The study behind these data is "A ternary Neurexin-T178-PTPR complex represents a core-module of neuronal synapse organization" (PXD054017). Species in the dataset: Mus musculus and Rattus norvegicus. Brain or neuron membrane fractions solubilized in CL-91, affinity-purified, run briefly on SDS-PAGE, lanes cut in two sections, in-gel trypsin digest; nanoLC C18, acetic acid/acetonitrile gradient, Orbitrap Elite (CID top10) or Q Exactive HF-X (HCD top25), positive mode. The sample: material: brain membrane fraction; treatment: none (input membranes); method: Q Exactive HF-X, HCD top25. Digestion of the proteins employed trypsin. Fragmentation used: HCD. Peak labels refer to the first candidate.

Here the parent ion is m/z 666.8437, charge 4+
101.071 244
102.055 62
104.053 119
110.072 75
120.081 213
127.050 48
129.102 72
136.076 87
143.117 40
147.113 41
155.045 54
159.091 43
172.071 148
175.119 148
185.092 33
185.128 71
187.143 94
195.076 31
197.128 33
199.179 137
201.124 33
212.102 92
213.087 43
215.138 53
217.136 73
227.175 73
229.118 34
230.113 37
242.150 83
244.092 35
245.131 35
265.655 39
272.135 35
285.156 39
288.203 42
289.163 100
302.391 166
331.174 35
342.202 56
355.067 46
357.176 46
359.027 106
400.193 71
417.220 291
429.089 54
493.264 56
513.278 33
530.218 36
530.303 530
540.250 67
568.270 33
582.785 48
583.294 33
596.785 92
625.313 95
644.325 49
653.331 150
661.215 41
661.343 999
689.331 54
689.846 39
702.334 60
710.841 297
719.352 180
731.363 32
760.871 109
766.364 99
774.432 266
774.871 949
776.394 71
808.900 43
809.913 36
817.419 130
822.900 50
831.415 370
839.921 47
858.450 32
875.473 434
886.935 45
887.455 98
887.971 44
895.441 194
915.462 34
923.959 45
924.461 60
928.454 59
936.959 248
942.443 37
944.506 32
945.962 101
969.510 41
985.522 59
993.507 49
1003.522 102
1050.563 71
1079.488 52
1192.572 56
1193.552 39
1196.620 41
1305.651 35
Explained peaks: 175.12 y1 | 289.16 y2 | 417.22 y3 | 530.30 y4 | 265.66 y4²⁺ | 661.34 y5 | 331.17 y5²⁺ | 774.43 y6 | 875.47 y7 | 1003.52 y8 | 172.07 b2 | 285.16 b3 | 1079.49 b9 | 540.25 b9²⁺ | 1192.57 b10 | 596.79 b10²⁺ | 1305.65 b11 | 653.33 b11²⁺ | 710.84 b12²⁺ | 774.87 b13²⁺ | 831.42 b14²⁺ | 895.44 b15²⁺ | 945.96 b16²⁺ | 272.14 y2-NH3 | 400.19 y3-NH3 | 513.28 y4-NH3 | 644.33 y5-NH3 | 858.45 y7-NH3 | 985.52 y8-H2O | 493.26 y8-H2O²⁺ | 155.05 b2-NH3 | 702.33 b12-NH3²⁺ | 766.36 b13-NH3²⁺ | 822.90 b14-NH3²⁺ | 886.94 b15-NH3²⁺ | 936.96 b16-H2O²⁺ | 993.51 b17-H2O²⁺ | 187.14 int. TL-CO | 197.13 int. TL-H2O | 199.18 int. LL-CO | 201.12 int. LD-CO | 212.10 int. QT-H2O | 215.14 int. TL | 217.14 int. LM-CO | 227.18 int. LL | 229.12 int. LD | 230.11 int. QT | 242.15 int. QI | 244.09 int. EN | 245.13 int. LM | 342.20 int. LLD | 357.18 int. NLE | 101.07 imm(Q) | 102.06 imm(E) | 104.05 imm(M) | 110.07 imm(H)
Sequence: GNLEEENRHLLDQIQTLMLQNR (confidence 0.99)
Share of listed intensity explained: 74%
Bonds covered: 15 of 21
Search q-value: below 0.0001
Precursor neutral mass: 2663.346 Da